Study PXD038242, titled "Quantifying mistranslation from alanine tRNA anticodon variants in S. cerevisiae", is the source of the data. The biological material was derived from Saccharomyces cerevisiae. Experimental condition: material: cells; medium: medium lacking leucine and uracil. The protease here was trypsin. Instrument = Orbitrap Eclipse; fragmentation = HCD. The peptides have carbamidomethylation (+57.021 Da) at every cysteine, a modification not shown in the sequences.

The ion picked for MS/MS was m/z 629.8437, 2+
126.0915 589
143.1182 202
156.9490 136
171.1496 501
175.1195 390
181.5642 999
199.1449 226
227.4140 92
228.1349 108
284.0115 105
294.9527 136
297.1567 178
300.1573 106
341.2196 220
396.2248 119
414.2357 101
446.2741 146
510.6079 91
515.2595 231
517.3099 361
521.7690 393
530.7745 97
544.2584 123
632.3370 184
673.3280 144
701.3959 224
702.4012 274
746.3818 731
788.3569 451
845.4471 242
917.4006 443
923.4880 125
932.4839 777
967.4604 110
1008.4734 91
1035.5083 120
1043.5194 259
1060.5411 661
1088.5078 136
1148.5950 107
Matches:
1. VVQSVNDATK[Acetyl]R	99%
Molecular formula: C52H91N17O19; Calculated mass: 1257.6677 Da; Error: +4.1 ppm; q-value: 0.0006
Interpreted peaks: y(1) (175.1195), y(3) (446.2741), y(4) (517.3099), y(5) (632.3370), y(6) (746.3818), y(7) (845.4471), y(8) (932.4839), y(9) (1060.5411), y(9)++ (530.7745), b(2) (199.1449), b(4) (414.2357), y(9)-NH3 (1043.5194), y(9)-H2O++ (521.7690), b(4)-H2O (396.2248), a(2) (171.1496), int(VQ) (228.1349), imm. K(ac)-NH3 (126.0915), imm. K(ac) (143.1182)